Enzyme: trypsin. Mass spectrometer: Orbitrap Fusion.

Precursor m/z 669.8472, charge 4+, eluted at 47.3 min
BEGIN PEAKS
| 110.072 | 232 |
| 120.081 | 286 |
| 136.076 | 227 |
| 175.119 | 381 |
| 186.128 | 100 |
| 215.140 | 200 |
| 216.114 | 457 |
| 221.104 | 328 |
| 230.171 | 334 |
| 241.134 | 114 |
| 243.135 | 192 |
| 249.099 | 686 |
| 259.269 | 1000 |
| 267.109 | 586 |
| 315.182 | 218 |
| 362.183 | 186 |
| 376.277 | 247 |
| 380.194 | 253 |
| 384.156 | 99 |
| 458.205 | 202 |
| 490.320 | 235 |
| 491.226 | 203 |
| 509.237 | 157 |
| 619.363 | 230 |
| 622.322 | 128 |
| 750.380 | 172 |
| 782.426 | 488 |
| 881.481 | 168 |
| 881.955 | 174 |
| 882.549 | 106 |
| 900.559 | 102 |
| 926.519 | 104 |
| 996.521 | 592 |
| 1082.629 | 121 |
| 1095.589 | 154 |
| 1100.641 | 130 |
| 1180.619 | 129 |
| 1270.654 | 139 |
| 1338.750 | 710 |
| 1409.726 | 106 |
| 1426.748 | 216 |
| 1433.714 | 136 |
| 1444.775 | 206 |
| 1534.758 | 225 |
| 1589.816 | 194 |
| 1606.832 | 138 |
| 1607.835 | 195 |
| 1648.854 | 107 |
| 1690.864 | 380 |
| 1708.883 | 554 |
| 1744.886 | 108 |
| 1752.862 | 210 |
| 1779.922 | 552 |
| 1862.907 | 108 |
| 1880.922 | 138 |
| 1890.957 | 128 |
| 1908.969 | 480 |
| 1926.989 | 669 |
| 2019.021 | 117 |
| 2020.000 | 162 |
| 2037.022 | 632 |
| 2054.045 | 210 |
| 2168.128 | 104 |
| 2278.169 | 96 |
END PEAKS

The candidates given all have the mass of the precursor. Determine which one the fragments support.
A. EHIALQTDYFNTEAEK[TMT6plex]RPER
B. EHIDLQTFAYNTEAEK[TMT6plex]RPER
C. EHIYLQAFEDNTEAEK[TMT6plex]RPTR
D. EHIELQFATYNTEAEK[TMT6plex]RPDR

D

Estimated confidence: almost certain, 99%
Assignments:
| m/z | ion |
|---|---|
| 110.072 | immonium H |
| 120.081 | immonium F |
| 136.076 | immonium Y |
| 175.119 | y1 |
| 215.140 | int. IE-CO |
| 230.171 | whole tag |
| 243.135 | int. IE |
| 249.099 | b2-H2O |
| 267.109 | b2 |
| 362.183 | b3-H2O |
| 380.194 | b3 |
| 491.226 | b4-H2O |
| 509.237 | b4 |
| 622.322 | b5 |
| 750.380 | b6 |
| 881.955 | y13-NH3++ |
| 882.549 | y5-H2O |
| 900.559 | y5 |
| 1082.629 | y7-H2O |
| 1100.641 | y7 |
| 1444.775 | y10 |
| 1589.816 | y11-H2O |
| 1607.835 | y11 |
| 1690.864 | y12-H2O |
| 1708.883 | y12 |
| 1779.922 | y13 |
| 1908.969 | y14-H2O |
| 1926.989 | y14 |
| 2037.022 | y15-H2O |
| 2168.128 | y16 |